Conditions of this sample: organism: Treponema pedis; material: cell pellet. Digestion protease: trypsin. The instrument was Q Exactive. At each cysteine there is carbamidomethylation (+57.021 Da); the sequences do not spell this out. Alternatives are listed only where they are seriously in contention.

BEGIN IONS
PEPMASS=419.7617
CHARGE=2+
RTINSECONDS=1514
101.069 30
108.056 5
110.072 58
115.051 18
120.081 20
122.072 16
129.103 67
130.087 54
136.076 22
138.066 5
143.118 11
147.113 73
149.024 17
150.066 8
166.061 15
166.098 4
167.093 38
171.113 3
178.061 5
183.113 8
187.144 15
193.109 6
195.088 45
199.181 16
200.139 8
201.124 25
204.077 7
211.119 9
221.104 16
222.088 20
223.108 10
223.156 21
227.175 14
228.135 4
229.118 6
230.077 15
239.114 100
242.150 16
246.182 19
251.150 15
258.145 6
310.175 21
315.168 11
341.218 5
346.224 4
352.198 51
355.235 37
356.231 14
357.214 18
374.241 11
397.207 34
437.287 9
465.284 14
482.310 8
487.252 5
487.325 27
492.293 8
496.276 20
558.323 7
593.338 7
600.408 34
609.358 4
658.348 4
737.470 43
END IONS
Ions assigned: y(1) = 147.113, y(2) = 246.182, y(3) = 374.241, y(4) = 487.325, y(5) = 600.408, y(6) = 737.470, b(2) = 239.114, b(3) = 352.198, b(4) = 465.284, b(5) = 593.338, y(1)-H2O = 129.103, y(1)-NH3 = 130.087, y(3)-H2O = 356.231, y(3)-NH3 = 357.214, b(2)-H2O = 221.104, a(2) = 211.119, a(4) = 437.287, internal II-CO = 199.181, internal QV-CO = 200.139, internal HI-CO = 223.156, internal II = 227.175, internal QV = 228.135, internal IQ = 242.150, internal HI = 251.150, internal IQV = 341.218, internal IIQ = 355.235, internal HIIQ = 492.293, immonium H = 110.072
Likeliest peptide: THIIQVK (prob. 99%)
PTMs: none; Precursor mass error: +1.9 ppm; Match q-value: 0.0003; From protein: Acetamidase/formamidase (TPE_1008, S6A8A8); Position in protein: 104-110; Observed mass: 837.509 Da; Order taken from the database: none
Probable second peptide in the scan: GGDIVSYK (2+), giving b(2) = 115.051, b(3) = 230.077, y(2) = 310.175, y(3) = 397.207, y(4) = 496.276, y(5) = 609.358